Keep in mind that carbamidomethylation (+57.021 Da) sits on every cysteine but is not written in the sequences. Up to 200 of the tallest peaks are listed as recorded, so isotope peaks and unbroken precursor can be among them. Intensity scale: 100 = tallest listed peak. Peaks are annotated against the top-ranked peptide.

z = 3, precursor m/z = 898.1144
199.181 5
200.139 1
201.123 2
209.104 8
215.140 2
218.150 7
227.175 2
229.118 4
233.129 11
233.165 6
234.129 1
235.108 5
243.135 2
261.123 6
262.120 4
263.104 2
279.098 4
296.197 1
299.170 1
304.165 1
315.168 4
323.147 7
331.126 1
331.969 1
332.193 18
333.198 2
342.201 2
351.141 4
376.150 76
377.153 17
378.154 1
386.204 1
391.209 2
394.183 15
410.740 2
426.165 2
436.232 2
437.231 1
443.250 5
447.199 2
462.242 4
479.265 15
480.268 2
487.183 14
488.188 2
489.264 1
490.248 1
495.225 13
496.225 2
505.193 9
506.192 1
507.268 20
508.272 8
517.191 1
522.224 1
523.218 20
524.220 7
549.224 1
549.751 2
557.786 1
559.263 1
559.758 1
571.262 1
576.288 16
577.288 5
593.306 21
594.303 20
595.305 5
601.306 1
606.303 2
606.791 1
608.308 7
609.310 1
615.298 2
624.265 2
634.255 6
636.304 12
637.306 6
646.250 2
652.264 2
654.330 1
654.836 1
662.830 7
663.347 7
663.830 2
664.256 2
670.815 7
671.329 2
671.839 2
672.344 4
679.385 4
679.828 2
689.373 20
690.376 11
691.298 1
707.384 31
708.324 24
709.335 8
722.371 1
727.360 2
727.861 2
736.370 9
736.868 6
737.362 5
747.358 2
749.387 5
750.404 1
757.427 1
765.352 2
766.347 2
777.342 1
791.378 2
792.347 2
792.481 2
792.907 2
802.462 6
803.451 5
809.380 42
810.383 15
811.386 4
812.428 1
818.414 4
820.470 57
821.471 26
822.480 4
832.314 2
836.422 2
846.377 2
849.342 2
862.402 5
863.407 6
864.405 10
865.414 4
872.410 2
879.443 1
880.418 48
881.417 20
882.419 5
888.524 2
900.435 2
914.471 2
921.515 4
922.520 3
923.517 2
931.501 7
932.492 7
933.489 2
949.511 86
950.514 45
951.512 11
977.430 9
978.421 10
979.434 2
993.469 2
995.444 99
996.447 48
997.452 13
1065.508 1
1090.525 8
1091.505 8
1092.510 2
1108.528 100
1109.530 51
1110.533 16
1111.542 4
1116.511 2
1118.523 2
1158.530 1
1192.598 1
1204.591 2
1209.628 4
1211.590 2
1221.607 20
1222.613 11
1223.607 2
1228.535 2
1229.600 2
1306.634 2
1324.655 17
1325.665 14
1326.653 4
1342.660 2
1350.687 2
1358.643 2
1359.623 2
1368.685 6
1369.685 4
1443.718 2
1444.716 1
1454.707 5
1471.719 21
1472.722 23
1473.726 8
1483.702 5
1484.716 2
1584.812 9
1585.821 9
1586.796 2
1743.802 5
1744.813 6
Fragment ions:
218.150,y2+ +AK
332.193,y3+ +N
479.265,y4+ +F
593.306,y5+ +N
809.380,y7+ +TD
880.418,y8+ +A
995.444,y9+ +D
1108.528,y10+ +I
1221.607,y11+ +I
1368.685,y12+ +F
1483.702,y13+ +D
872.410,y15++ +PY
993.469,y17++ +IE
209.104,b2+ +AH
323.147,b3+ +N
394.183,b4+ +A
507.268,b5+ +L
707.384,b7+ +SL
820.470,b8+ +I
410.740,b8++
949.511,b9+ +E
1209.628,b11+ +PY
1324.655,b12+ +D
662.830,b12++
1471.719,b13+ +F
736.370,b13++
1584.812,b14+ +I
792.907,b14++
200.139,y2-H2O+
201.123,y2-NH3+
315.168,y3-NH3+
691.298,y6-NH3+
792.347,y7-NH3+
862.402,y8-H2O+
977.430,y9-H2O+
978.421,y9-NH3+
1090.525,y10-H2O+
1091.505,y10-NH3+
1204.591,y11-NH3+
863.407,y15-H2O++
576.288,b6-H2O+
689.373,b7-H2O+
802.462,b8-H2O+
931.501,b9-H2O+
932.492,b9-NH3+
1192.598,b11-NH3+
1306.634,b12-H2O+
1454.707,b13-NH3+
727.360,b13-H2O++
679.385,a7+
921.515,a9+
199.181,int. LI-CO
215.140,int. IE-CO
227.175,int. LI
229.118,int. ID
233.129,int. PY-CO
235.108,int. DF-CO
243.135,int. IE
261.123,int. PY
262.120,int. NF
263.104,int. DF
279.098,int. YD
299.170,int. NAL
331.126,int. TDN
342.201,int. IID
376.150,int. PYD
386.204,int. NALS
426.165,int. YDF
436.232,int. HNAL
443.250,int. SLIE
447.199,int. NFNA
505.193,int. EPYD
523.218,int. PYDF
636.304,int. PYDFI
749.387,int. PYDFII
333.198,y3+ M+1
377.153,int. PYD M+1
378.154,int. PYD M+2
437.231,int. HNAL M+1
480.268,y4+ M+1
506.192,int. EPYD M+1
508.272,b5+ M+1
524.220,int. PYDF M+1
577.288,b6-H2O+ M+1
637.306,int. PYDFI M+1
690.376,b7-H2O+ M+1
727.861,b13-H2O++ M+1
736.868,b13++ M+1
810.383,y7+ M+1
811.386,y7+ M+2
821.471,b8+ M+1
822.480,b8+ M+2
881.417,y8+ M+1
882.419,y8+ M+2
922.520,a9+ M+1
923.517,a9+ M+2
933.489,b9-NH3+ M+1
950.514,b9+ M+1
951.512,b9+ M+2
996.447,y9+ M+1
997.452,y9+ M+2
1092.510,y10-NH3+ M+1
1109.530,y10+ M+1
1110.533,y10+ M+2
1111.542,y10+ M+3
1222.613,y11+ M+1
1223.607,y11+ M+2
1325.665,b12+ M+1
1369.685,y12+ M+1
1472.722,b13+ M+1
1473.726,b13+ M+2
1484.716,y13+ M+1
1585.821,b14+ M+1
Match: AHNALSLIEPYDFIIDATDNFNAK
Posterior probability: 0.99
Competing matches: -
Elemental formula: C122H182N30O39 | Calculated mass: 2691.3180 Da | Mass error: +1.2 ppm | Intensity explained: 84% | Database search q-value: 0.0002 | Observed mass: 2691.321 Da | Order taken from the database: A1-H2, S6-L7, P10-Y11, T18-D19, A23-K24

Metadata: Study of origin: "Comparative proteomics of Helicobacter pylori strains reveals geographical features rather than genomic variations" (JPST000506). Sample details: organism: Helicobacter pylori. The enzyme used for digestion was trypsin.